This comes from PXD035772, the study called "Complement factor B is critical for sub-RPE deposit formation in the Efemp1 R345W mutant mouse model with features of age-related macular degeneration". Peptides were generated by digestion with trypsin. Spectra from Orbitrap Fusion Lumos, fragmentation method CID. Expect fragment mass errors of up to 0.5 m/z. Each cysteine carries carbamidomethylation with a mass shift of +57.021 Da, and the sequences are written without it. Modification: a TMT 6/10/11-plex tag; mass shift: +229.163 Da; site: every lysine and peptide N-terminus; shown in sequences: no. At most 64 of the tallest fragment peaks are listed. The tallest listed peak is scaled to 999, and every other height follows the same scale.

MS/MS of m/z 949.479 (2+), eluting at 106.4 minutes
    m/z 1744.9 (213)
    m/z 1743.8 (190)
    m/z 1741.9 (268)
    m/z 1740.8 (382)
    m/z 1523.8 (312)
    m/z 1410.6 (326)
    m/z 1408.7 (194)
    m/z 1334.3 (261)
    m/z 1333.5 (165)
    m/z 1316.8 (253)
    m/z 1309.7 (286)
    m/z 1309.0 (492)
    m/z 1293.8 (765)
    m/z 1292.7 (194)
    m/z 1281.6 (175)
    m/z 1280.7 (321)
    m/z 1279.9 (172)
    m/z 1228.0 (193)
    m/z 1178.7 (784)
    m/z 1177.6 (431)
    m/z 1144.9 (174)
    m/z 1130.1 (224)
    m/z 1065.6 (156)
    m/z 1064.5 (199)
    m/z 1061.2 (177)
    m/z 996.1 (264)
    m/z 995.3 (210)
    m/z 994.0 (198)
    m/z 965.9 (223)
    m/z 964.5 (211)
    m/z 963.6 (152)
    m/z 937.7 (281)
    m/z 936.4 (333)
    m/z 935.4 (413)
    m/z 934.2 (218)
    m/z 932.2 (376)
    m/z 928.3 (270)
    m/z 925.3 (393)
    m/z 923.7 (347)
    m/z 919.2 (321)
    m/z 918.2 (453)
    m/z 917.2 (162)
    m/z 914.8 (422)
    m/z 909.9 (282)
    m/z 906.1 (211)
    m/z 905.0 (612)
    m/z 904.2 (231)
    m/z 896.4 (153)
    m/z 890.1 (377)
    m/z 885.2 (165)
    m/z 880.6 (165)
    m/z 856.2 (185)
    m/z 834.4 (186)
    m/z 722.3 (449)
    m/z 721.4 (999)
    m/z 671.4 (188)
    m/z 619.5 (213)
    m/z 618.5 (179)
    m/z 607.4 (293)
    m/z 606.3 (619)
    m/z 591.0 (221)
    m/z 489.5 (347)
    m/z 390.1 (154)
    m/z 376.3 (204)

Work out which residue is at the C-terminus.
K (lysine).

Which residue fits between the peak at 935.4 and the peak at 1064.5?
Delta = 129.1; match: glutamate (E) (residue mass 129.0).

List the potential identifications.
CTDDLESTEELK 99%

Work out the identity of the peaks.
721.4 -> b4 | 606.3 -> b3 | 722.3 -> b4 isotope | 1177.6 -> y8 | 935.4 -> y6 | 489.5 -> y2 | 1280.7 -> b9 | 607.4 -> b3 isotope | 376.3 -> y1 | 1064.5 -> y7 | 1292.7 -> y9 | 834.4 -> b5 | 618.5 -> y3 | 1281.6 -> b9 isotope | 1065.6 -> y7 isotope | 390.1 -> b1 | 963.6 -> b6

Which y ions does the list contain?
y1, y2, y3, y6, y7, y8 and y9.

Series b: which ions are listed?
b1, b3, b4, b5, b6 and b9.

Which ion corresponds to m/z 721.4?
Ion: b4. m/z: 721.4. Corresponds to the first 4 residues (CTDD), charge 1+.

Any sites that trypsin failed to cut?
No site was missed.